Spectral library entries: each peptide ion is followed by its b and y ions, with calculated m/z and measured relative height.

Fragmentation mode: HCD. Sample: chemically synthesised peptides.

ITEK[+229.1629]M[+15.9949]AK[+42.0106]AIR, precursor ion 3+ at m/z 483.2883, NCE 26
175.119:9999 (y1); 215.139:2900 (b2); 288.203:800 (y2); 351.223:1800 (b4++);
359.240:1700 (y3); 460.260:800 (b6++); 529.346:3601 (y4); 552.842:4899 (y7++);
600.383:3501 (y5); 617.363:8398 (y8++); 637.373:1300 (b9++); 667.887:6000 (y9++);
747.418:1999 (y6)

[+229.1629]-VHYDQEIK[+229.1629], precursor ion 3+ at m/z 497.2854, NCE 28
233.652:1000 (b2++); 245.184:400 (y2++); 315.184:900 (b3++); 329.239:1000 (b1);
372.698:9999 (b4++); 373.734:300 (y4++); 376.276:9501 (y1); 431.248:100 (y5++);
436.727:6401 (b5++); 466.298:5600 (b2); 489.360:8100 (y2); 501.248:9701 (b6++);
512.779:200 (y6++); 557.790:700 (b7++); 581.309:100 (y7++); 618.402:3300 (y3);
629.361:900 (b3); 744.388:1800 (b4); 746.461:1300 (y4); 861.488:800 (y5);
872.446:300 (b5); 1001.489:300 (b6)

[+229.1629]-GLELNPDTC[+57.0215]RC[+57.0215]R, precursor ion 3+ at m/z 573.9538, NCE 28
175.119:2666 (y1); 246.129:222 (y3++); 287.192:889 (b1); 326.144:222 (y4++);
335.150:889 (y2); 376.668:9999 (y5++); 400.276:1777 (b2); 482.708:1555 (y7++);
529.318:7778 (b3); 539.729:444 (y8++); 596.271:1333 (y9++); 642.402:3776 (b4);
660.793:444 (y10++); 693.356:444 (b10++); 717.335:222 (y11++); 752.329:666 (y5);
756.445:3776 (b5); 773.371:1111 (b11++); 964.409:444 (y7); 968.525:2221 (b7)

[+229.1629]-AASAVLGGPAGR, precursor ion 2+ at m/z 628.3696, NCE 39
175.119:3601 (y1); 232.140:800 (y2); 301.207:6098 (b1); 372.244:4099 (b2);
457.252:1300 (y5); 459.276:3701 (b3); 514.273:2700 (y6); 530.314:7001 (b4);
627.357:3100 (y7); 629.382:9999 (b5); 726.426:2099 (y8); 742.466:4299 (b6);
797.463:1800 (y9); 799.488:3200 (b7); 856.509:6000 (b8); 884.495:3798 (y10);
955.532:4699 (y11)

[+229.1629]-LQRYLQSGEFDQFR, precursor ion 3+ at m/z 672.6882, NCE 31
175.119:2500 (y1); 314.211:1200 (b3++); 322.187:600 (y2); 343.254:700 (b1);
395.742:500 (b4++); 450.246:7402 (y3); 452.284:500 (b5++); 471.313:300 (b2);
516.314:1400 (b6++); 559.830:700 (b7++); 565.273:500 (y4); 588.340:400 (b8++);
652.862:2900 (b9++); 712.341:1200 (y5); 726.396:1000 (b10++); 783.909:9999 (b11++);
837.405:500 (y13++); 841.384:300 (y6); 847.939:2400 (b12++); 898.405:1000 (y7);
903.561:100 (b5); 921.473:900 (b13++); 985.437:1700 (y8); 1113.496:600 (y9);
1226.580:300 (y10); 1389.643:200 (y11)